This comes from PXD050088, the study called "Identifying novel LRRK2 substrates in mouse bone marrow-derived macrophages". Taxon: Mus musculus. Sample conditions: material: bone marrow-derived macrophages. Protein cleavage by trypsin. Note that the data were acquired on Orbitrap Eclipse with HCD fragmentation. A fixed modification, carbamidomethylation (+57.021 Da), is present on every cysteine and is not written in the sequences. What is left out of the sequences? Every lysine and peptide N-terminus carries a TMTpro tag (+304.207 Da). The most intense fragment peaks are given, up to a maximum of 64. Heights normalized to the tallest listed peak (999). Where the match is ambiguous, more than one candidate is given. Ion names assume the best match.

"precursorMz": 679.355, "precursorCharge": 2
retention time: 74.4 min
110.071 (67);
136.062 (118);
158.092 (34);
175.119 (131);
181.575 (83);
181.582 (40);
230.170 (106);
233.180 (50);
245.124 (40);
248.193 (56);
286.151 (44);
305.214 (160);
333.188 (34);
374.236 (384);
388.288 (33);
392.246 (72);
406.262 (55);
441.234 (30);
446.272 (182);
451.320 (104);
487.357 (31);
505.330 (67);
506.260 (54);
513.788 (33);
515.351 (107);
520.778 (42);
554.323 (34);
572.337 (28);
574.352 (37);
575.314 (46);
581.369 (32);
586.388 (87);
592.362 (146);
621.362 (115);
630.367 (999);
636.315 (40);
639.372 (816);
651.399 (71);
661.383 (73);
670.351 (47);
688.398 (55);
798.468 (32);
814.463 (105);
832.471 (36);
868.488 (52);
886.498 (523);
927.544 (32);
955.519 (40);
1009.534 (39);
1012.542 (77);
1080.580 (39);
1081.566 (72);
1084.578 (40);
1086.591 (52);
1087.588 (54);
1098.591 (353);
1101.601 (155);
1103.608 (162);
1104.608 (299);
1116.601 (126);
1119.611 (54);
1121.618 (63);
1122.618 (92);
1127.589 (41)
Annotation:
- 175.12: y1
- 333.19: y3
- 446.27: y4
- 575.31: y5
- 688.40: y6
- 886.50: y8
- 158.09: y1-NH3
- 245.12: y2-NH3
- 868.49: y8-H2O
- 572.34: b3-H3PO4
- 814.46: b5-H3PO4
- 927.54: b6-H3PO4
- 630.37: precursor-H3PO4++
- 670.35: precursor-H2O++
- 441.23: internal PTLE
- 305.21: cleaved tag
Shortlist:
- S(ph)PTLELASR, probability 99%
Elemental formula: C49[13C]7H98N13[15N]2O21P
Backbone bonds with an ion: 6 of 8
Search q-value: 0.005
Taxon: Mus musculus
Measured neutral mass: 1356.695 Da
Cleavage: one end was not made by the enzyme